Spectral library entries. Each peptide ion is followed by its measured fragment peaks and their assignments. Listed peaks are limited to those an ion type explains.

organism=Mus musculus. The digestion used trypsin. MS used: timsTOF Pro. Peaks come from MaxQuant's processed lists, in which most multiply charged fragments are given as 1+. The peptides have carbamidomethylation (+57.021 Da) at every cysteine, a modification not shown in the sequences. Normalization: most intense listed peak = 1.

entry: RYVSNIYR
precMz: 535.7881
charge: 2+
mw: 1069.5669
mz_values: [321.152,526.792,603.287,620.310,716.372,733.400,751.398,868.467,896.469,914.478,1070.568]
intensity_values: [0.023,0.011,0.014,0.096,0.028,0.061,0.051,0.012,0.011,0.037,1.000]
assignment: ["y2-NH3","prec-H2O²⁺","b5-NH3","b5","b6-NH3","b6","y6","a7","b7","y7","prec"]
Confidence in the match: 99%